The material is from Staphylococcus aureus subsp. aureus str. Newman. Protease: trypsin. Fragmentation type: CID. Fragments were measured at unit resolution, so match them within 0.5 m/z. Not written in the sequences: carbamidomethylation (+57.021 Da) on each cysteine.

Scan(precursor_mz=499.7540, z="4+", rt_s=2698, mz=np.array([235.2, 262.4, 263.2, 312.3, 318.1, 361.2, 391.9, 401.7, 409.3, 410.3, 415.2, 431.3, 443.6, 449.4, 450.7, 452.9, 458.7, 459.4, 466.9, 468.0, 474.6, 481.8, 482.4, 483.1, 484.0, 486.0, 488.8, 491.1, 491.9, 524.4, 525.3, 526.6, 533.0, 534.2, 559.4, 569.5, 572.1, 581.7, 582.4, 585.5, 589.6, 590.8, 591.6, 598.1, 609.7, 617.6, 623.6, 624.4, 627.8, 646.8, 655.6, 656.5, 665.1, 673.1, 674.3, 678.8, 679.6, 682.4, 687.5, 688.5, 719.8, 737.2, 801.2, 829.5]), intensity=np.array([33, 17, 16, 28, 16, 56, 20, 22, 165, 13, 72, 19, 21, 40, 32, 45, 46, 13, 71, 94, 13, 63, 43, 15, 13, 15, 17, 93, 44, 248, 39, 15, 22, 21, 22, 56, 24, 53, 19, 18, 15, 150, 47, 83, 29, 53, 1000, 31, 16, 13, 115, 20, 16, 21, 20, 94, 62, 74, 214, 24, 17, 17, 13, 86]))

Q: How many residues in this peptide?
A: 17 residues.

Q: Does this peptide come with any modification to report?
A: No, there is none to report.

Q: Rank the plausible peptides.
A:
#1 KPGLYKDFDDGHVYVSR (very strong)

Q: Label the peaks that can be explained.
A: y3 (361.2) | y7²⁺ (409.3) | y10²⁺ (598.1) | y11²⁺ (655.6) | b5 (559.4) | b9²⁺ (533.0) | b10²⁺ (590.8) | y4 or y9²⁺ (524.4) | y5 or y16³⁺ (623.6) | b12-H2O²⁺ or b12-NH3²⁺ (678.8) | b6 or b12²⁺ (687.5)